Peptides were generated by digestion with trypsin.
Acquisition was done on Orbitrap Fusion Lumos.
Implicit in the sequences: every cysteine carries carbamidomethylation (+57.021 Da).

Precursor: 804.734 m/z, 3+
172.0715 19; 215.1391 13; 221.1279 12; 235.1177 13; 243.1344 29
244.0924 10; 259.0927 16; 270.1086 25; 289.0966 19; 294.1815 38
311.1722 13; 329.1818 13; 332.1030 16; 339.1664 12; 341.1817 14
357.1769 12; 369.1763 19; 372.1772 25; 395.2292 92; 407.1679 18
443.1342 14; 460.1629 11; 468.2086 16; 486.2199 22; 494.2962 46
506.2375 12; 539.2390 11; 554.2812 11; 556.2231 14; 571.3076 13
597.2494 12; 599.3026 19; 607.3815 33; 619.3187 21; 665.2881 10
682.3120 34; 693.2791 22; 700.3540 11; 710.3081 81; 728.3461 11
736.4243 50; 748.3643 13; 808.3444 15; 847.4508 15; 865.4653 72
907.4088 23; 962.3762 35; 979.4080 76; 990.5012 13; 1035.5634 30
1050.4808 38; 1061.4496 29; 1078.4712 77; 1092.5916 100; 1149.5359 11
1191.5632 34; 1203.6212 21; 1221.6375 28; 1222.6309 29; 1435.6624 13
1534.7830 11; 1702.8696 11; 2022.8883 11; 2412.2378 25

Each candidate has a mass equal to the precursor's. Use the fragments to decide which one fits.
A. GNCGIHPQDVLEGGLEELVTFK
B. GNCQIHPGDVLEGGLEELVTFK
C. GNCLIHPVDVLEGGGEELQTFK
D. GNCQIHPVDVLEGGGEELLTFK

B, GNCQIHPGDVLEGGLEELVTFK. b and y ions matched: 14 for A, 17 for B, 4 for C and 7 for D.

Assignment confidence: firm, 99%
Assignments: 294.1815 y2, 395.2292 y3, 494.2962 y4, 607.3815 y5, 736.4243 y6, 865.4653 y7, 1035.5634 y9, 1092.5916 y10, 1221.6375 y11, 1702.8696 y16, 172.0715 b2, 332.1030 b3, 460.1629 b4, 710.3081 b6, 979.4080 b9, 1078.4712 b10, 1191.5632 b11, 847.4508 y7-H2O, 1203.6212 y11-H2O, 443.1342 b4-NH3, 556.2231 b5-NH3, 693.2791 b6-NH3, 962.3762 b9-NH3, 1061.4496 b10-NH3, 682.3120 a6, 1050.4808 a10, 215.1391 internal LE-CO, 235.1177 internal HP, 243.1344 internal LE, 244.0924 internal EGG, 259.0927 internal EE, 270.1086 internal PGD, 289.0966 internal CQ, 357.1769 internal LEGG, 369.1763 internal PGDV, 372.1772 internal LEE, 407.1679 internal HPGD, 539.2390 internal CQIH, 1222.6309 y11 iso1